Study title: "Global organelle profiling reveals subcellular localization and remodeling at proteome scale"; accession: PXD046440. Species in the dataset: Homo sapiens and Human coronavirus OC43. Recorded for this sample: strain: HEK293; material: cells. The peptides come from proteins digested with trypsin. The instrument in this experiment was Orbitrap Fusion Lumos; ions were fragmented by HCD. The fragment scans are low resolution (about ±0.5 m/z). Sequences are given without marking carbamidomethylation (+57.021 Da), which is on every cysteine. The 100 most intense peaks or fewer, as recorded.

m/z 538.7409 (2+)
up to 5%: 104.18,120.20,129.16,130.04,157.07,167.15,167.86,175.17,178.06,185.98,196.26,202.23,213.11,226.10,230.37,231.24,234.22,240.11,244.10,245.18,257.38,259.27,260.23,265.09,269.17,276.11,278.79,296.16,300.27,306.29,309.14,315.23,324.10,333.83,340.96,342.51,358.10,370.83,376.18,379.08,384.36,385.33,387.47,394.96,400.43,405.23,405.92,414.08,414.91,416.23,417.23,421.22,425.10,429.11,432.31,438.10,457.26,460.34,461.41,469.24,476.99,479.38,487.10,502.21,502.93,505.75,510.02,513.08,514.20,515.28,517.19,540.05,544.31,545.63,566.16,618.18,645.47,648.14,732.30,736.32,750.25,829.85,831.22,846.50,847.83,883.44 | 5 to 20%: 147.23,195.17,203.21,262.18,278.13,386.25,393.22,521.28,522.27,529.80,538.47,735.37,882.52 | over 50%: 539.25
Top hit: GHFSENETR - 0.99
Modifications: none
Mass error: -1.0 ppm
Organism: Homo sapiens
What each peak is: 882.52 y_7; 195.17 b_2; 735.37 y_6; 529.80 p-H2O 2+; 276.11 y_2; 167.15 a_2; 883.44 y_7 isotope; 736.32 y_6 isotope; 120.20 imm. F; 175.17 y_1; 324.10 b_3-H2O; 405.23 y_3; 429.11 b_4